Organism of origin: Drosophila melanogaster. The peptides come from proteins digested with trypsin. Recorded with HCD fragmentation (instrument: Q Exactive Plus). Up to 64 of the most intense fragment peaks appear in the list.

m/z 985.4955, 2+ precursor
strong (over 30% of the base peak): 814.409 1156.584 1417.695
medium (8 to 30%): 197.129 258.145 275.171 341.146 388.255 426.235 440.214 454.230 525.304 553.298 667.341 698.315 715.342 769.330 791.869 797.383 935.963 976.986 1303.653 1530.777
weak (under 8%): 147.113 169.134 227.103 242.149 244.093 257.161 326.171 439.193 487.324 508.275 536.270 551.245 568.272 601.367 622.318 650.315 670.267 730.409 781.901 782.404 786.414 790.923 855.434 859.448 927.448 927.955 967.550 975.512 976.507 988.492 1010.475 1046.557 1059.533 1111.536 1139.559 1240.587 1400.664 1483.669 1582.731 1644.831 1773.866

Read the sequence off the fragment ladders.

For precursor m/z 985.4955 and charge 2+: neutral mass 1968.976 Da.

The y series goes from the C-terminus, and its starting value is water plus a proton (19.018):
y1 147.113: +128.095 = K
y2 275.171: +128.058 = Q
y3 388.255: +113.084 = L/I
y4 487.324: +99.069 = V
y5 601.367: +114.043 = N
y6 730.409: +129.042 = E
y7 859.448: +129.039 = E
y8 988.492: +129.044 = E
y9 1059.533: +71.041 = A
y10 1156.584: +97.051 = P
y11 1303.653: +147.069 = F
y12 1417.695: +114.042 = N
y13 1530.777: +113.082 = L/I
y14 1644.831: +114.054 = N
y15 1773.866: +129.035 = E
Step from the last y ion to MH+: 196.12 = a gap, perhaps P + V

b ladder as read from the N-terminus, with a proton (1.007) as the base:
b2 197.129: +196.122 = a gap, perhaps P + V
b3 326.171: +129.042 = E
b4 440.214: +114.043 = N
b5 553.298: +113.084 = L/I
b6 667.341: +114.043 = N
b7 814.409: +147.068 = F
b? 1111.536: +297.127 = a gap that this step does not resolve
b? 1240.587: +129.051 = E
b? 1483.669: +243.082 = a gap, perhaps D + Q, or E + N, or G + W
b? 1582.731: +99.062 = V
Taking water and the last b ion from MH+ leaves 369.24 = a gap that this step does not resolve

What the steps support is [196.122]ENLNFPAEEENVLQK; they leave the rest open. Mass does not tell L from I, so L stands for either.

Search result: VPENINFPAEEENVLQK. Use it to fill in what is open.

196.122: VP, 196.121 by calculation
Whole peptide: calculated 1968.979 Da, measured 1968.976.

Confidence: very strong, 99%
Explained peaks: {"147.113": "y1", "169.134": "a2", "197.129": "b2", "227.103": "internal PE", "242.149": "internal LQ", "244.093": "internal EN", "257.161": "y2-18", "258.145": "y2-17", "275.171": "y2", "326.171": "b3", "341.146": "internal PEN", "388.255": "y3", "440.214": "b4", "454.230": "internal PENI", "487.324": "y4", "525.304": "a5", "536.270": "b5-17", "553.298": "b5", "568.272": "internal PENIN", "601.367": "y5", "650.315": "b6-17", "667.341": "b6", "670.267": "internal PAEEEN", "715.342": "internal PENINF", "730.409": "y6", "786.414": "a7", "797.383": "b7-17", "814.409": "b7", "859.448": "y7", "927.448": "y16-17^2", "927.955": "y16-17^2 isotope", "935.963": "y16^2", "976.986": "p-17^2", "988.492": "y8", "1059.533": "y9", "1111.536": "b10", "1139.559": "y10-17", "1156.584": "y10", "1240.587": "b11", "1303.653": "y11", "1400.664": "y12-17", "1417.695": "y12", "1483.669": "b13", "1530.777": "y13", "1582.731": "b14", "1644.831": "y14", "1773.866": "y15"}